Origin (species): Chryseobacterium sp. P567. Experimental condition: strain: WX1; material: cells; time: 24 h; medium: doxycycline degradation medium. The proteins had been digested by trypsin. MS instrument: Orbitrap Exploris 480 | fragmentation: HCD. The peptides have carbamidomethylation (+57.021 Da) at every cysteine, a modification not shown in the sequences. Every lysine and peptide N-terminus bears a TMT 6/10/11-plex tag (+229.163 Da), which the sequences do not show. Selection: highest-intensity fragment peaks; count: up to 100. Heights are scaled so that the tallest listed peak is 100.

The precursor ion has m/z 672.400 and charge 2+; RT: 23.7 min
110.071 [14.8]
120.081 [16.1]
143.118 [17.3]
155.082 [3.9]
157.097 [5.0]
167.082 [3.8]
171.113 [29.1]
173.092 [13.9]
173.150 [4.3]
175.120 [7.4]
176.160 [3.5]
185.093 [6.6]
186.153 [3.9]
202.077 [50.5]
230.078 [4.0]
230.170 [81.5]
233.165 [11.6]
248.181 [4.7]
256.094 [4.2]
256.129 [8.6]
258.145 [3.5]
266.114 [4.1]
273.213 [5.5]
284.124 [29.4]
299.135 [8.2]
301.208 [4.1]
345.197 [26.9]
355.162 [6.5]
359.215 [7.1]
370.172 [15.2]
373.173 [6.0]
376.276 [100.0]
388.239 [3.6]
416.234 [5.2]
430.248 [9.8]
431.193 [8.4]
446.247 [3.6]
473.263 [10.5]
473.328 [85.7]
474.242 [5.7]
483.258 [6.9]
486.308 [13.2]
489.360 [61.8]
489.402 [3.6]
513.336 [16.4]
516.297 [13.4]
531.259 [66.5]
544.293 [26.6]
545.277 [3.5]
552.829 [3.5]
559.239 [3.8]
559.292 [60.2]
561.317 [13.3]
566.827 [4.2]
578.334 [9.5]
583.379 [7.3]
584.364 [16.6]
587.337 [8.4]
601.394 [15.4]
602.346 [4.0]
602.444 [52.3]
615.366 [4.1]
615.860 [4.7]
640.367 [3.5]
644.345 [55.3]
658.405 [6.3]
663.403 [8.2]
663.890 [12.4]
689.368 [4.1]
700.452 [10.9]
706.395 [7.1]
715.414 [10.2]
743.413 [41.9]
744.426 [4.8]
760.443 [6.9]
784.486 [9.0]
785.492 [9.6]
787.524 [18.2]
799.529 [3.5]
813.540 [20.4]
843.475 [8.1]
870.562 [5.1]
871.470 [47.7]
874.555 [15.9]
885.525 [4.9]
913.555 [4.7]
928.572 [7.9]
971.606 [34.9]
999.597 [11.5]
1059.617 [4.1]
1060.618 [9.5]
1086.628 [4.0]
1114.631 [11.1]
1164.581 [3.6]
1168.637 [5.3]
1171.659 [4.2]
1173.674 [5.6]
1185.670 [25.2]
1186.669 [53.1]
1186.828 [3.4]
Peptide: DADLVQPK
Confidence in the match: 99%
Modifications: only the fixed ones
Chemical formula: C54[13C]8H104N12[15N]2O18
Cleavages seen: 7 of 7
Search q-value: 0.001
Measured neutral mass: 1342.785 Da
Residues whose order the peaks leave open: none
Peak annotations: 376.276 y(1), 473.328 y(2), 700.452 y(4), 813.540 y(5), 928.572 y(6), 999.597 y(7), 345.197 b(1), 416.234 b(2), 531.259 b(3), 644.345 b(4), 743.413 b(5), 871.470 b(6), 583.379 y(3)-H2O, 584.364 y(3)-NH3, 388.239 a(2), 715.414 a(5), 843.475 a(6), 663.890 precursor-NH3++, 230.170 cleaved tag